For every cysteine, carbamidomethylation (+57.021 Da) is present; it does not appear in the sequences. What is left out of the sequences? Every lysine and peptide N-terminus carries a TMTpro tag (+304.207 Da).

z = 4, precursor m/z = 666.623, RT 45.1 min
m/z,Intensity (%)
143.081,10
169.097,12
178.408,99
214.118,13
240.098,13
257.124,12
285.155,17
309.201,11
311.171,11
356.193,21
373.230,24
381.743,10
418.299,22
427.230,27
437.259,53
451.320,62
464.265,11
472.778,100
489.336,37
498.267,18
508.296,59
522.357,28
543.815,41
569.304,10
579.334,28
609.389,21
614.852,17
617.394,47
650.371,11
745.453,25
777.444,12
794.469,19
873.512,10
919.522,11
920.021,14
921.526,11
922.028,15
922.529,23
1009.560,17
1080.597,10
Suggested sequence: LAQQQAAAAAAAAAAASQQGSAK, 99%
Modifications: only the fixed ones
Chemical formula: C100[13C]14H193N31[15N]4O37
Share of listed intensity explained: 36%
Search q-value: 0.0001
Precursor neutral mass: 2662.463 Da
Identified fragments: 451.32: y1, 522.36: y2, 609.39: y3, 794.47: y5, 922.53: y6, 1009.56: y7, 1080.60: y8, 418.30: b1, 489.34: b2, 617.39: b3, 745.45: b4, 873.51: b5, 777.44: y5-17, 214.12: internal-AAA, 285.16: internal-AAAA

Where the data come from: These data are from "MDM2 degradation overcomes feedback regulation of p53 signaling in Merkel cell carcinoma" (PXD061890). Taxon: Homo sapiens. For digestion, trypsin was used. How were the spectra acquired? On Orbitrap Fusion Lumos, using HCD.